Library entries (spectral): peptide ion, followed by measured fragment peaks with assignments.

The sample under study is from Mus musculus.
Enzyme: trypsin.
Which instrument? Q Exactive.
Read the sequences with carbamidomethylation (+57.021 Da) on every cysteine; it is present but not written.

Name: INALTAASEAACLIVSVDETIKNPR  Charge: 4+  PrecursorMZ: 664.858
183.1136 15
185.1653 17 [int. IV-CO]
187.1084 11 [int. VS]
187.1443 7
199.0720 13 [int. SE-H2O]
199.1811 10 [int. LI-CO]
200.1400 72 [a2]
201.1237 10
211.1074 14 [b2-NH3]
213.1598 12 [int. IV]
214.1192 13
217.0827 16 [int. SE]
227.1766 15 [int. LI]
228.1347 100 [b2]
232.0756 9 [int. AC]
246.1267 21 [int. CL-CO]
272.1718 34 [y2]
274.1219 36 [int. CL]
299.1718 21 [b3]
343.1633 13
345.1583 11 [int. ACL]
386.2161 16 [y3]
400.2233 11
453.2460 13
471.7473 11
486.7596 14 [y8²⁺]
514.3044 34 [y4]
516.2847 13
536.2938 13 [y9²⁺]
579.8073 60 [y10²⁺]
595.2847 12
627.3929 16 [y5]
629.3474 92 [y11²⁺]
630.3425 44
685.8870 45 [y12²⁺]
742.4250 15 [y13²⁺]
742.9333 41
822.9460 34
829.4516 16
829.7961 15
855.4039 14
857.4824 17 [y7]
874.4950 13
881.8484 14
972.5110 56 [y8]
974.5150 15
987.5729 15
992.5082 14 [y18-H2O²⁺]
1071.5763 19 [y9]
1102.5905 39
1103.6123 19
1158.6106 83 [y10]
1257.6815 41 [y11]
Posterior probability: 0.99

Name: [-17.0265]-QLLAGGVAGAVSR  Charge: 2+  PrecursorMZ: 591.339
84.0453 5 [a1]
84.0814 9
86.0972 100 [immonium L/I]
87.0560 2
88.0398 2
91.9294 3
101.0716 4 [immonium Q]
102.0555 4
110.0718 5
112.0874 1 [immonium R-NH3]
115.0869 2
120.0812 27
129.0661 2 [int. AG]
129.1025 15
130.0864 2
133.0436 1
136.0761 8
141.1026 7
143.1187 1 [int. VA-CO]
147.1132 2
155.0815 1
157.1338 4 [int. LA-CO]
159.0923 2
169.0974 4
171.1128 1 [int. VA]
173.1288 2
175.1193 16 [y1]
183.1133 1
185.0919 4
185.1291 4 [int. LA]
185.1656 8
186.0882 4 [int. AGG]
197.1288 3 [a2]
200.1036 1 [int. AGA]
200.1403 1
201.1236 4
213.0876 13
213.1599 1
225.1226 1 [b2]
228.1355 1 [int. GVA]
229.1181 1
233.1647 1
235.1079 1
242.1497 1 [int. LAG]
245.1259 4 [y2-NH3]
255.1456 6
257.1614 5
262.1528 4 [y2]
272.1718 2
274.1868 2
274.5600 1
284.1248 7
285.1548 2 [int. AGGV]
290.1515 1
299.1723 1 [int. LAGG]
310.2157 6 [a3]
326.1815 1
338.2081 28 [b3]
343.2093 2 [y3-H2O]
360.1549 8
361.2188 5 [y3]
403.1972 5
409.2477 11 [b4]
413.2168 1
431.1886 2
432.2554 2 [y4]
438.2669 1
458.2724 1
459.2271 2
466.2657 9 [b5]
489.2799 16 [y5]
495.2961 1 [a6]
506.2751 8
523.2889 12 [b6]
560.3158 32 [y6]
602.3350 1
653.3414 16
659.3834 6 [y7]
716.4089 10 [y8]
752.4058 8
753.3916 1
773.4269 34 [y9]
777.4078 2
844.4659 11 [y10]
899.4730 5
1014.5002 10
Posterior probability: 0.99

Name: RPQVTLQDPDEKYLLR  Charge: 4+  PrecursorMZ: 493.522
136.0760 60 [immonium Y]
147.1129 29
155.0818 10
157.1336 42
158.0920 6 [y1-NH3]
159.0920 8
169.1339 8
173.1287 9 [int. VT-CO]
175.1195 79 [y1]
185.0919 13 [int. DP-CO]
185.1286 29
185.1647 35
187.0716 7
187.1082 43
187.1444 41 [int. TL-CO]
195.1138 7
199.1811 14
200.1376 7
201.1239 9 [int. VT]
213.0873 48 [int. DP]
213.1597 17
215.1391 15 [int. TL]
216.0975 8 [int. QD-CO]
226.0826 13
226.1195 9 [int. PQ]
227.0669 11
234.1249 17
240.1340 14
242.1501 14 [int. LQ]
244.0927 17 [int. QD]
252.1093 8
254.1624 60 [b2]
288.2043 28 [y2]
291.6711 12 [b5²⁺]
303.2139 9
310.1767 14
325.2128 8
342.1311 15 [int. PDE]
346.7260 10 [y5²⁺]
382.2204 100 [b3]
394.7386 9
401.2878 35 [y3]
402.2410 9 [y6-H2O²⁺]
443.7492 12
453.2939 45 [a4]
481.2905 52 [b4]
517.2911 84 [y8²⁺]
538.3137 13
561.3081 16
564.3418 97 [y4]
582.3393 60 [b5]
629.8242 42 [y10-H2O²⁺]
652.3265 15
692.4442 28 [y5]
723.4043 36
751.3911 31
773.4527 28
821.4904 30 [y6]
863.4292 11
936.5114 13 [y7]
1033.5681 92 [y8]
Posterior probability: 0.99